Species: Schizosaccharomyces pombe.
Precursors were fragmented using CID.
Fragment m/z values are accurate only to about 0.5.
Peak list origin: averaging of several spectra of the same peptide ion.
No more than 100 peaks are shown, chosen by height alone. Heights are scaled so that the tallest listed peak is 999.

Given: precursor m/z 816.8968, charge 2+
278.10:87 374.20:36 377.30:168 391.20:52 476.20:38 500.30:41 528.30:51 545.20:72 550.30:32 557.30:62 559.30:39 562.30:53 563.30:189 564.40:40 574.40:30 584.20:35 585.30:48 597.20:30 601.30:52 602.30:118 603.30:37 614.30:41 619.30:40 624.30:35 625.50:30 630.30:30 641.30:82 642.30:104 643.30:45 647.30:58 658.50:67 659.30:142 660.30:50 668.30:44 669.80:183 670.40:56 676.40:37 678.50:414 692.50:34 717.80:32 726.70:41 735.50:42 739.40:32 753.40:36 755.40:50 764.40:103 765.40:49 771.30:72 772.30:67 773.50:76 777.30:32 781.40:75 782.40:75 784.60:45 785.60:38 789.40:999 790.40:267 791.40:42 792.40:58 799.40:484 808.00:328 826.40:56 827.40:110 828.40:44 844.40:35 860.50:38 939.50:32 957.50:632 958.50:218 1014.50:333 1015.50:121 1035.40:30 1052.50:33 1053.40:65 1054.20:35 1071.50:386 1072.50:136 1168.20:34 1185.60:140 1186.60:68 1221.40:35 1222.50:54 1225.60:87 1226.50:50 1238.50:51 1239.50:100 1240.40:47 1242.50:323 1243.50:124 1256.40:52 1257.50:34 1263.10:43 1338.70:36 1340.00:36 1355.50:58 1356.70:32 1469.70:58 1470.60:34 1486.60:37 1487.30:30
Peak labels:
mz,ion
278.10,b2
374.20,b3-NH3
377.30,y3
391.20,b3
476.20,y4
562.30,b5
563.30,y5
564.40,y5 13C
601.30,b6-H2O
602.30,b6-NH3
603.30,b6-NH3 13C
619.30,b6
659.30,b7-NH3
660.30,b7-NH3 13C
669.80,y14-H2O(2+) or y14-NH3(2+)
676.40,b7
678.50,y14(2+)
755.40,b8-H2O
773.50,b8
789.40,y7
790.40,y7 13C
808.00,prec-H2O(2+)
826.40,b9-H2O
827.40,b9-NH3
828.40,b9-NH3 13C
844.40,b9
860.50,y8
939.50,y9-H2O
957.50,y9
958.50,y9 13C
1014.50,y10
1015.50,y10 13C
1052.50,b11-H2O
1071.50,y11
1072.50,y11 13C
1185.60,y12
1186.60,y12 13C
1225.60,y13-NH3
1226.50,y13-NH3 13C
1238.50,b13-H2O
1239.50,b13-NH3
1240.40,b13-NH3 13C
1242.50,y13
1243.50,y13 13C
1338.70,y14-NH3
1486.60,b15
Putative peptide: YNLGNGGPAPESVTEK
Certainty: 0.99
Close rivals: -
Chemical formula: C70H109N19O26 | Share of listed intensity explained: 69% | Bonds covered: 12 of 15 | Order not shown by the fragments: Y1-N2, P10-E11, T14-E15